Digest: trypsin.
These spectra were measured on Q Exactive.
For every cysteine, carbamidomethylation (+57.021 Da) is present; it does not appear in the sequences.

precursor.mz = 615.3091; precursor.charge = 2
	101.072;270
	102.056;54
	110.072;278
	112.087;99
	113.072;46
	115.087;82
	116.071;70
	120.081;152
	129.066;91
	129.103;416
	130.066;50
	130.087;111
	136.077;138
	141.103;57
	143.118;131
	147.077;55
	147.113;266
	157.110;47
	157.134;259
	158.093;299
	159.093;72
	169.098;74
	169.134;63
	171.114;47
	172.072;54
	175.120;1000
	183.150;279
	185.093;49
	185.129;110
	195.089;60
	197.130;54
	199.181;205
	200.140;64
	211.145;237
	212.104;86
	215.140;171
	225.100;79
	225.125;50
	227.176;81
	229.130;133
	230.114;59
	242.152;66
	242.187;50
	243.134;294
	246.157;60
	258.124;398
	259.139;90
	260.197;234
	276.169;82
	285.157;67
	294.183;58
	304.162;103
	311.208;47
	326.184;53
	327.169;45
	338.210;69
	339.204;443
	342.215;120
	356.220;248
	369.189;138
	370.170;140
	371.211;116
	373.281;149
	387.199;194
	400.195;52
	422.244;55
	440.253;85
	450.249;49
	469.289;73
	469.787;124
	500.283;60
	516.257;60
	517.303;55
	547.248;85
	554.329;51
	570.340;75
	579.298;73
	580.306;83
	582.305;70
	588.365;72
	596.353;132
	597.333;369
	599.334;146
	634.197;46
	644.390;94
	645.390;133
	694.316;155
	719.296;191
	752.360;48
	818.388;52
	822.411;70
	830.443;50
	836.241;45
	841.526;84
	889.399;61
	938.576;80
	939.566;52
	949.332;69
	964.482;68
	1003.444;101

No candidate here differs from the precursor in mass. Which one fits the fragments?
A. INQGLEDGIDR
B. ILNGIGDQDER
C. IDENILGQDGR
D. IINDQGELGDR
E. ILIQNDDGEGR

(B)

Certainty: 0.99
Explained peaks: 175.12 -> y1, 158.09 -> y1-NH3, 101.07 -> immonium Q, 199.18 -> a2, 719.30 -> y6, 304.16 -> y2, 1003.44 -> y9, 112.09 -> immonium R-NH3, 547.25 -> y4, 227.18 -> b2, 889.40 -> y8, 102.06 -> immonium E, 157.11 -> y1-H2O